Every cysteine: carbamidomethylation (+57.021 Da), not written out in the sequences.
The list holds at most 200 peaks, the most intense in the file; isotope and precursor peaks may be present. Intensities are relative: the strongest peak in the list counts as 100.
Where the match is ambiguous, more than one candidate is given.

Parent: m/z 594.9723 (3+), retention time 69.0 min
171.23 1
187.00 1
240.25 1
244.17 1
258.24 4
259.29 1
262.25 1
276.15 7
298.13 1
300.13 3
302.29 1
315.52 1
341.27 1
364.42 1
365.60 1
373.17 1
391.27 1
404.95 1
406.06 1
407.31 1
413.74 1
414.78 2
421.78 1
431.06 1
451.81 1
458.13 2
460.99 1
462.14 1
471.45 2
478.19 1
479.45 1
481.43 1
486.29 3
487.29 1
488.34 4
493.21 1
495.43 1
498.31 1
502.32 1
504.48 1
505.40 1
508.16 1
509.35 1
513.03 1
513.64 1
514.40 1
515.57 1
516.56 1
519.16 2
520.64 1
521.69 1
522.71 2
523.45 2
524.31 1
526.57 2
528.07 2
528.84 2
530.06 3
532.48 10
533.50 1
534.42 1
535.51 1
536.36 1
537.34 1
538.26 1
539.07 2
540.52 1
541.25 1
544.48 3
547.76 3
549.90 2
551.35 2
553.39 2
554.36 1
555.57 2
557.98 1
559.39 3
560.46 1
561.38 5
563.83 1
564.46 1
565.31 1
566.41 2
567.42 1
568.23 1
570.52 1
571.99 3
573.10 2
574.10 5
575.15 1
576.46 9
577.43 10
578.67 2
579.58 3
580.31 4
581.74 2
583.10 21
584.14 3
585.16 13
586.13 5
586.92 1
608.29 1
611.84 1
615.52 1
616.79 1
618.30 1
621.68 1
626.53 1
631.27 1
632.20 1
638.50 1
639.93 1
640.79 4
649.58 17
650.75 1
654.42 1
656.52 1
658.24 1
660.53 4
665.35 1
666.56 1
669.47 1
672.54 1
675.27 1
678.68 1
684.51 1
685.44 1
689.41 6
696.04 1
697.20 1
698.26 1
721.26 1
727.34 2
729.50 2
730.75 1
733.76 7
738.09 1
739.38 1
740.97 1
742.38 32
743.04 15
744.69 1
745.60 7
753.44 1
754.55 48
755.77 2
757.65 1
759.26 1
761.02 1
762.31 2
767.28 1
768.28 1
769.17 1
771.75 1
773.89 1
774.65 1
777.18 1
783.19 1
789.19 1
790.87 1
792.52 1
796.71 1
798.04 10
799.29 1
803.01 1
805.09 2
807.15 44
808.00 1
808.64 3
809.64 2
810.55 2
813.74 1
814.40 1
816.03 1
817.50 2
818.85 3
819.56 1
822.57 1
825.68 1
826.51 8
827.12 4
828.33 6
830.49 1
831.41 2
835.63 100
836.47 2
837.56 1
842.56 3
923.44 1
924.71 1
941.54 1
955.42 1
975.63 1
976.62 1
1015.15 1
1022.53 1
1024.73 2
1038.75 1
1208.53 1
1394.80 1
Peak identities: 835.63 (y14++) | 754.55 (b13++) | 807.15 (y13++) | 742.38 (y12++) | 649.58 (y11++) | 585.16 (y10++) | 532.48 (y13-H2O+++) | 798.04 (y13-H2O++) | 826.51 (y14-H2O++) | 276.15 (y2) | 828.33 (y7) | 258.24 (y2-H2O) | 300.13 (b3) | 818.85 (b14++) | 486.29 (b4) | 842.56 (b7) | 528.84 (b9++) | 414.78 (y7++) | 727.34 (y6) | 487.29 (b4 13C)
Candidate peptides:
* IGEWENIITAHKDEK | 0.99
Calculated monoisotopic mass: 1781.8948 Da
Precursor mass error: +0.1 ppm
Intensity explained: 51%
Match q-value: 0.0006
Source protein: U3 small nucleolar RNA-associated protein 21 (UTP21, Q06078)
Position in protein: 424-438
Order not fixed by the main ion series: N6-I7, A10-D13

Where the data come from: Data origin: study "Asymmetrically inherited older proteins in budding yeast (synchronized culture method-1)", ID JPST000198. This one is from Saccharomyces cerevisiae. The study looks for older proteins that are asymmetrically kept by budding yeast mother cells during division. Cells were synchronized in G1 with alpha-factor mating pheromone, then grown through one cycle while newly made proteins were labelled with a stable isotope amino acid. Mother and daughter cells were then separated and analysed in three datasets, each split into fractions. The sample: material: mother cells; treatment: alpha-factor synchronization; time: one cell cycle after G1 release; fraction: fraction 5. Digestion enzyme: trypsin. Instrument | LTQ Orbitrap. Low-resolution MS/MS; allow 0.5 m/z on fragment masses.